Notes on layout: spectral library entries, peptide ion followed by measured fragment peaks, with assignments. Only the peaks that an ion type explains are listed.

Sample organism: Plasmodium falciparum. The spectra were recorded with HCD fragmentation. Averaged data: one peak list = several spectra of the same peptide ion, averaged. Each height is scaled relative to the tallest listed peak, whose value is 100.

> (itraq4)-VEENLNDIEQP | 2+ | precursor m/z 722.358
145.11 (37) (intact tag)
200.14 (4) (NL-CO internal)
201.12 (17) (DI-CO internal)
202.08 (4) (ND-CO internal)
215.14 (8) (IE-CO internal)
216.18 (11) (a1)
226.12 (48) (y2-H2O)
227.10 (61) (y2-NH3)
228.13 (8) (NL internal)
229.12 (7) (DI internal)
230.08 (15) (ND internal)
240.10 (29) (EQ-H2O internal)
243.13 (8) (IE internal)
244.13 (4) (y2)
244.18 (19) (b1)
258.11 (11) (EQ internal)
343.16 (9) (LND internal)
345.23 (6) (a2)
356.15 (5) (y3-NH3)
373.22 (28) (b2)
471.22 (8) (ENLN internal)
474.27 (6) (a3)
502.27 (41) (b3)
588.31 (8) (a4)
598.30 (6) (b4-H2O)
599.28 (7) (b4-NH3)
616.31 (100) (b4)
701.40 (10) (a5)
729.39 (47) (b5)
826.41 (4) (b6-NH3)
940.45 (6) (b7-H2O)
941.44 (19) (b7-NH3)
958.46 (86) (b7)
1071.55 (6) (b8)
ID confidence: firm

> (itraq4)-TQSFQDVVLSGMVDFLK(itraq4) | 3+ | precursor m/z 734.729
104.05 (28) (imm(M))
291.22 (88) (y1)
404.30 (32) (y2)
551.37 (33) (y3)
590.30 (9) (b4-H2O)
608.31 (9) (b4)
666.40 (34) (y4)
765.47 (10) (y5)
851.40 (100) (b6)
950.47 (44) (b7)
953.53 (18) (y7)
1040.56 (23) (y8)
1049.54 (26) (b8)
1153.63 (8) (y9)
ID confidence: firm

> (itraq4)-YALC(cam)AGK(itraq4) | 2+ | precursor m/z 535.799
133.04 (29) (imm(C(cam)))
136.08 (8) (imm(Y))
145.11 (66) (intact tag)
291.22 (100) (y1)
308.17 (9) (b1)
348.24 (21) (y2)
379.21 (8) (b2)
401.27 (15) (y3-H2O)
402.25 (32) (y3-NH3)
419.28 (44) (y3)
492.30 (6) (b3)
526.80 (10) (precursor-H2O^2)
579.31 (17) (y4)
624.33 (5) (a4)
652.33 (10) (b4)
692.39 (8) (y5)
763.43 (11) (y6)
780.39 (5) (b6)
ID confidence: firm

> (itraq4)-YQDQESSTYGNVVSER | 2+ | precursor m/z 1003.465
136.08 (12) (imm(Y))
145.11 (48) (intact tag)
158.09 (6) (y1-NH3)
175.12 (39) (y1)
280.18 (16) (a1)
304.16 (7) (y2)
308.17 (44) (b1)
374.17 (6) (y3-NH3)
391.19 (24) (y3)
408.24 (8) (a2)
436.23 (20) (b2)
490.26 (15) (y4)
551.26 (100) (b3)
651.33 (9) (a4)
679.32 (29) (b4)
703.37 (6) (y6)
760.40 (29) (y7)
780.37 (8) (a5)
808.36 (30) (b5)
877.39 (7) (b6-H2O)
895.40 (11) (b6)
923.46 (22) (y8)
964.42 (6) (b7-H2O)
982.43 (5) (b7)
994.46 (9) (precursor-H2O^2)
994.96 (17) (precursor-NH3^2)
1024.51 (19) (y9)
1065.47 (10) (b8-H2O)
1111.54 (23) (y10)
1198.57 (52) (y11)
1309.60 (5) (y12-H2O)
1327.62 (25) (y12)
1437.66 (5) (y13-H2O)
1438.66 (18) (y13-NH3)
1455.68 (28) (y13)
1570.70 (15) (y14)
1698.76 (9) (y15)
ID confidence: firm

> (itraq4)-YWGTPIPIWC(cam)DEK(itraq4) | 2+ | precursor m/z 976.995
136.08 (18) (imm(Y))
145.11 (77) (intact tag)
159.09 (20) (imm(W))
181.10 (4) (TP-H2O internal)
183.15 (32) (PI-CO internal)
199.11 (4) (TP internal)
211.14 (28) (PI internal)
280.18 (24) (a1)
291.22 (87) (y1)
308.17 (77) (b1)
308.20 (5) (PIP internal)
347.12 (5) (WC(cam) internal)
397.22 (12) (PIW internal)
402.25 (35) (y2-H2O)
420.26 (87) (y2)
462.14 (7) (WC(cam)D internal)
466.26 (5) (a2)
494.25 (13) (b2)
535.29 (28) (y3)
551.27 (46) (b3)
557.26 (6) (PIWC(cam) internal)
624.33 (11) (a4)
634.31 (62) (b4-H2O)
652.32 (24) (b4)
672.28 (13) (PIWC(cam)D internal)
695.32 (48) (y4)
731.36 (8) (b5-H2O)
801.32 (5) (PIWC(cam)DE internal)
862.46 (9) (b6)
864.37 (4) (y5-NH3)
881.40 (65) (y5)
994.48 (8) (y6)
1073.52 (7) (y7-H2O)
1091.53 (100) (y7)
1204.61 (5) (y8)
1301.67 (21) (y9)
ID confidence: firm